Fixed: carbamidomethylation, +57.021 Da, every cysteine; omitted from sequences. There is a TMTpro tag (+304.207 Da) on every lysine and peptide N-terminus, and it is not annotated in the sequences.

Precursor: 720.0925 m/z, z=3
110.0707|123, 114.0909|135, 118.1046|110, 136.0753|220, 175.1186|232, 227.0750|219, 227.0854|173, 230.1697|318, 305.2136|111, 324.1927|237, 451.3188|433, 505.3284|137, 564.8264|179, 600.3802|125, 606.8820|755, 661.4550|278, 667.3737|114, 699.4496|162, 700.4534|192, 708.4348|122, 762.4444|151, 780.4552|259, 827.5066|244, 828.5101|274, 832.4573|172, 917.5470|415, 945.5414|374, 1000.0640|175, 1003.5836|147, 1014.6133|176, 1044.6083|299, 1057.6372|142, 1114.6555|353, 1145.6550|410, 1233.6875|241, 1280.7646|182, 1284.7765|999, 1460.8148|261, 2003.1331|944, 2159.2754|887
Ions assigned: {"175.1186": "y1 +R", "600.3802": "y6", "699.4496": "y7 +V", "827.5066": "y8 +Q", "1114.6555": "y11 +TSV", "324.1927": "b3(2+) +RAD", "832.4573": "b5 +GQ", "945.5414": "b6 +L", "1044.6083": "b7 +V", "1145.6550": "b8 +T", "917.5470": "a6", "305.2136": "tag ion"}
Proposed peptide: RADGQLVTSVQVAGLIAR
Estimated confidence: very strong
Could also be: none
PTMs: only the fixed ones
Molecular formula: C87[13C]7H165N27[15N]2O28
Monoisotopic mass: 2157.2554 Da
Mass error: +0.1 ppm
Bonds covered: 9 of 17
Order not shown by the fragments: R1-D3, G4-Q5, S9-V10, A13-A17

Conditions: The proteins were cleaved with trypsin. Acquired on Orbitrap Exploris 480. Peaks come from MaxQuant's processed lists, in which most multiply charged fragments are given as 1+.